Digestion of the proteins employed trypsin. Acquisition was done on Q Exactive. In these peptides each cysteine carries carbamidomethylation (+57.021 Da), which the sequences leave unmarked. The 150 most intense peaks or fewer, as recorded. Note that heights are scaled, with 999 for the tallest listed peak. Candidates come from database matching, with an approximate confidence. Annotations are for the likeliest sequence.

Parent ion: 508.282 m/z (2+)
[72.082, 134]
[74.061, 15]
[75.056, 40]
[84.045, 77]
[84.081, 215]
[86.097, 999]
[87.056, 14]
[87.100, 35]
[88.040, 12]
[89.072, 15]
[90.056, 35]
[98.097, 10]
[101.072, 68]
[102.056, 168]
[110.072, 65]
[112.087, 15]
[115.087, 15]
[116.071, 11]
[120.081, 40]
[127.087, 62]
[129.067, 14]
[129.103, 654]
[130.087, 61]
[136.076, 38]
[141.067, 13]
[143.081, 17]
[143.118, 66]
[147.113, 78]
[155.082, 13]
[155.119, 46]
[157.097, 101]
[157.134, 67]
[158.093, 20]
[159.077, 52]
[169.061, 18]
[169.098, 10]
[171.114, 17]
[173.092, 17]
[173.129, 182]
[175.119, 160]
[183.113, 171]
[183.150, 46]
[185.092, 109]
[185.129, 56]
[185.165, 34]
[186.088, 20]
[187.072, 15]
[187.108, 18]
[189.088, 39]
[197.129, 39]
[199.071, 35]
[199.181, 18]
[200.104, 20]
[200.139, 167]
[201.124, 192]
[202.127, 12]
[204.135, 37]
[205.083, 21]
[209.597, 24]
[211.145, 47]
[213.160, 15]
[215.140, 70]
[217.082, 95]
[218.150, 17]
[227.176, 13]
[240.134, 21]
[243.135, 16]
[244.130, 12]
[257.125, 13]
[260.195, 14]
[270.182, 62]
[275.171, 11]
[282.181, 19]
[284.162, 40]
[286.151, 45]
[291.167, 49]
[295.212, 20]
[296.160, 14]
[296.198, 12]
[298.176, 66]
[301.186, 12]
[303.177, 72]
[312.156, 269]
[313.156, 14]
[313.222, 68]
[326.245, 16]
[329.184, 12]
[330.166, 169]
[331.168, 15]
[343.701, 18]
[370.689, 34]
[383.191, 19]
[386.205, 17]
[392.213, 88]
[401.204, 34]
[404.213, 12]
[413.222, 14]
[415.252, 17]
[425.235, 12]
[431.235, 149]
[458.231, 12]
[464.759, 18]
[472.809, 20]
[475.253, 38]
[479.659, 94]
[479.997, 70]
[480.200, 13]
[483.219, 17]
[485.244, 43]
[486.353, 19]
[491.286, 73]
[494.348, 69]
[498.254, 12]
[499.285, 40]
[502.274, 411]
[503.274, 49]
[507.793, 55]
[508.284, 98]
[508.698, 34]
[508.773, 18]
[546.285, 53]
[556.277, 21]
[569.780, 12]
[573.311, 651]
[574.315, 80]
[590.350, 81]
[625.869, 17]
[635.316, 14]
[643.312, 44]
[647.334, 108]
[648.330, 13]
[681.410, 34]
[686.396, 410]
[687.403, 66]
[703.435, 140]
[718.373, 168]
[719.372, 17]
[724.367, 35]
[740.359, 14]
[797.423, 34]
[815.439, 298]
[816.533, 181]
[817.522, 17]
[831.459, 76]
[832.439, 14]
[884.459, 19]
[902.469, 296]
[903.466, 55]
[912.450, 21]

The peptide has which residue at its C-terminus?
Arginine, R.

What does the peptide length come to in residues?
Length: 9 residues.

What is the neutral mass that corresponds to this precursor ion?
By the relation M = (m/z − 1.00728) × 2, M is 1014.549 Da.

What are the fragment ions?
y1+ +R (175.12) | y2+ +Q (303.18) | y3+ +Q (431.24) | y4+ +A (502.27) | y5+ +A (573.31) | y6+ +L (686.40) | y6++ (343.70) | y7+ +E (815.44) | y8+ +S (902.47) | b2+ +LS (201.12) | b3+ +E (330.17) | y1-NH3+ (158.09) | y2-NH3+ (286.15) | y4-NH3+ (485.24) | y7-H2O+ (797.42) | y8-H2O+ (884.46) | b2-H2O+ (183.11) | b3-H2O+ (312.16) | a2+ (173.13) | precursor++ (508.28) | int(AA-CO) (115.09) | int(AA) (143.08) | int(LA-CO) (157.13) | int(LA) (185.13) | int(SE-CO) (189.09) | int(SE-H2O) (199.07) | int(AQ) (200.10) | int(EL-CO) (215.14) | int(SE) (217.08) | int(EL) (243.14) | int(QQ) (257.13) | int(SELA) (401.20) | imm. E-H2O (84.05) | imm. L/I (86.10) | imm. Q (101.07) | imm. E (102.06) | imm. R-NH3 (112.09) | imm. L/I M+1 (87.10) | b2+ M+1 (202.13) | b3+ M+1 (331.17) | y4+ M+1 (503.27) | y5+ M+1 (574.32) | y6+ M+1 (687.40) | y8+ M+1 (903.47)

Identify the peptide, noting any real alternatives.
#1 LSELAAQQR 99%

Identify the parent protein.
Periplasmic chaperone PpiD (JAO13_28945, A0A8I1DQJ2, Burkholderia cepacia), residues 184 to 192; the same sequence is also encoded elsewhere (other genes: 24).

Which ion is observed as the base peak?
m/z 86.097 = imm. L/I; the immonium ion of leucine or isoleucine.

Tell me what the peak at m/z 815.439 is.
The peak at m/z 815.439 is the ion y7+, which here means the last 7 residues (ELAAQQR), charge 1+.